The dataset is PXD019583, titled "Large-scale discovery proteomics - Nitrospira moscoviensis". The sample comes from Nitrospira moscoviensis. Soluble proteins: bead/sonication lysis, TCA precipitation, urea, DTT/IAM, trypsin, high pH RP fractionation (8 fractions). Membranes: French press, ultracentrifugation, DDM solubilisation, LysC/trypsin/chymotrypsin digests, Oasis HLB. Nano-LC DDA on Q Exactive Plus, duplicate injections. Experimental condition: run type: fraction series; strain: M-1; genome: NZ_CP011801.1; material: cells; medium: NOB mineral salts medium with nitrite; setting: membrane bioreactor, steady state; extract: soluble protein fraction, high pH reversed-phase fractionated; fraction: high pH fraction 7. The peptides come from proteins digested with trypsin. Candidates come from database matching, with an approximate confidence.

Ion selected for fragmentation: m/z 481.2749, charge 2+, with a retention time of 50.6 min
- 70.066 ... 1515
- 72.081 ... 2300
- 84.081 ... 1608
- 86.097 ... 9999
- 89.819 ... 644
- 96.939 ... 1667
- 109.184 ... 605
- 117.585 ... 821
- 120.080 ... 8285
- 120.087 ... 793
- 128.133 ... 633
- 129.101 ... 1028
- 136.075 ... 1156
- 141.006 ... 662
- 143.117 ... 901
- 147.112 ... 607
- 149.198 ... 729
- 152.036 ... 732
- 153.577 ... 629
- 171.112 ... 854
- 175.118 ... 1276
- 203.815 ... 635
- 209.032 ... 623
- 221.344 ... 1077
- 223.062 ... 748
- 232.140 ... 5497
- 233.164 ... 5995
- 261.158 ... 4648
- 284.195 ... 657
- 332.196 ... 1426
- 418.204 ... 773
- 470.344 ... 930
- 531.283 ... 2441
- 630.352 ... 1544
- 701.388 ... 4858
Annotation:
175.12	y1
232.14	y2
418.20	y4
531.28	y5
630.35	y6
701.39	y7
261.16	b2
332.20	b3
233.16	a2
143.12	internal AV-CO
171.11	internal AV
284.20	internal LAV
72.08	immonium V
86.10	immonium L/I
120.08	immonium F
Best hit: FLAVLADGR
Match confidence: 0.99
Monoisotopic mass: 960.5393 Da | Error: -4.2 ppm | Intensity explained: 74% | Bonds covered: 6 of 8 | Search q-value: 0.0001 | Species: Nitrospira moscoviensis | Precursor neutral mass: 960.535 Da | Order not fixed by the main ion series: F1-L2, A6-D7